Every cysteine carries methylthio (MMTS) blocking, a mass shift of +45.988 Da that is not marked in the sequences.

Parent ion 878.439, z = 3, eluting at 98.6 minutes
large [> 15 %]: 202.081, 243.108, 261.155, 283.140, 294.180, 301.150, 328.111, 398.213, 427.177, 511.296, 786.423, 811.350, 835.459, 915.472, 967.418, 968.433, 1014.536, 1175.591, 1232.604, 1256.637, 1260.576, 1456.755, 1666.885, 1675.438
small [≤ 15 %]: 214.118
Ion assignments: {"261.155": "y2", "398.213": "y3", "511.296": "y4", "786.423": "y6", "915.472": "y7", "1014.536": "y8", "1256.637": "y10", "1456.755": "y12", "1666.885": "y14", "202.081": "b2", "301.150": "b3", "967.418": "b11", "283.140": "b3-H2O", "214.118": "int VN", "243.108": "int NQ"}
Putative IDs:
1) NSVADGASHGAPITVNQVEFQIHNK 90%
Elemental formula: C113H177N35O38; Theoretical neutral mass: 2632.2994 Da; Bond coverage: 11 of 24; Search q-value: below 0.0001; Species: Saccharomyces cerevisiae; Residues the ladder does not order: N1-S2, A4-A11, P12-I13, T14-V15, N16-Q17, F20-Q21, N24-K25

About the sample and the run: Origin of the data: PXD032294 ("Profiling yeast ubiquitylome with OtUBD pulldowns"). The material is from Saccharomyces cerevisiae. Conditions of this sample: material: whole cell lysate, affinity pulldown eluate; medium: YPD; time: mid-exponential phase. Digestion was done with trypsin. The instrument was Q Exactive.